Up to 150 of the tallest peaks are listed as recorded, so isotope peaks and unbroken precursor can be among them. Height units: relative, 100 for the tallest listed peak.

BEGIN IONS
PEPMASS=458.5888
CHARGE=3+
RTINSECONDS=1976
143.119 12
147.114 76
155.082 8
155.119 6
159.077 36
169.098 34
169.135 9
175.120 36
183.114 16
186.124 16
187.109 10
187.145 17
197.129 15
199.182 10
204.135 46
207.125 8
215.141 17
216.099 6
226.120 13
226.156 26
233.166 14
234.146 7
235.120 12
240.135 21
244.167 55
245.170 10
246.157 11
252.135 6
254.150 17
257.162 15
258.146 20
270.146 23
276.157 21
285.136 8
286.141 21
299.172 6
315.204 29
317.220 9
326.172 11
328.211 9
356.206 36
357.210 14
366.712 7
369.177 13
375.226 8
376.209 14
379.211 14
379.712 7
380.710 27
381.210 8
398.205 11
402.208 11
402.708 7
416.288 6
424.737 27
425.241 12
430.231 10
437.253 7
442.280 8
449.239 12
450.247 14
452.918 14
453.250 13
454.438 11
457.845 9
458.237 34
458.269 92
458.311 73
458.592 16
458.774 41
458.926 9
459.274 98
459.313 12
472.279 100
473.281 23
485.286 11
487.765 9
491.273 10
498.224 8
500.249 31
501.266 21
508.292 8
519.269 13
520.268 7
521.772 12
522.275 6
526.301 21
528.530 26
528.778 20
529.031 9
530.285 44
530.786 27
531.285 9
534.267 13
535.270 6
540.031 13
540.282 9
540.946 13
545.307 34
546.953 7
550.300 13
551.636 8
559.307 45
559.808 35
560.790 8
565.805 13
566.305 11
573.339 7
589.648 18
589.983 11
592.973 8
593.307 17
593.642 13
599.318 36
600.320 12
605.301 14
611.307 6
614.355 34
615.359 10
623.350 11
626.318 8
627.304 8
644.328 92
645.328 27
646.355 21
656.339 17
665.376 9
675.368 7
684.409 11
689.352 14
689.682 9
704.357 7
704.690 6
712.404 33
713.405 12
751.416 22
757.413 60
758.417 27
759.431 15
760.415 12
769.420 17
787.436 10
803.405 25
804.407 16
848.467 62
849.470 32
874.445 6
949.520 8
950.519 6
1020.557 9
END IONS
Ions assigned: 147.114 y1 | 169.098 b2-NH3 | 186.124 b2 | 226.120 internal-GAP | 226.156 y2-H2O | 240.135 b3-NH3 | 244.167 y2 | 245.170 y2 13C | 252.135 internal-PAT-H2O | 257.162 b3 | 270.146 internal-PAT | 315.204 y3 | 376.209 y7(2+) | 380.710 b8(2+) | 381.210 b8(2+) 13C | 424.737 y8(2+) | 425.241 y8(2+) 13C | 430.231 y4 | 437.253 b9(2+) | 452.918 prec-NH3(3+) | 453.250 prec-NH3(3+) 13C | 458.592 prec(3+) | 458.926 prec(3+) 13C | 501.266 y5 | 508.292 b6-H2O | 521.772 b11-NH3(2+) | 522.275 b11-NH3(2+) 13C | 526.301 b6 | 530.285 b11(2+) | 530.786 b11(2+) 13C | 531.285 b11(2+) 13C2 | 534.267 internal-PHLAD | 535.270 internal-PHLAD 13C | 550.300 y11-H2O(2+) | 559.307 y11(2+) | 559.808 y11(2+) 13C | 565.805 b12(2+) | 566.305 b12(2+) 13C | 614.355 y6 | 615.359 y6 13C | 623.350 b7 | 751.416 y7 | 760.415 b8 | 848.467 y8 | 849.470 y8 13C | 949.520 y9 | 950.519 y9 13C | 1020.557 y10
Peptide: KGAPATPHLADAPK (prob. 99%)
Molecular formula: C61H100N18O18; Monoisotopic mass: 1372.7463 Da; Explained intensity: 34%; Cleavages seen: 12 of 13; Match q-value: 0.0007; Precursor neutral mass: 1372.745 Da

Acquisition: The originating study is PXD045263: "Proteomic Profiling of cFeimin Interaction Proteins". Sample species: Homo sapiens. Conditions of this sample: strain: HSkMC; material: skeletal muscle cells; genotype: overexpression of Flag-tagged cFeimin; treatment: adenoviral infection; bait Flag-cFeimin; time: 48 h differentiation; extract: anti-Flag (DYKDDDK) agarose pull-down; fraction: gel region 50-75 kDa. Peptides were produced with trypsin as the protease. Instrument: Orbitrap Fusion; fragmentation: HCD.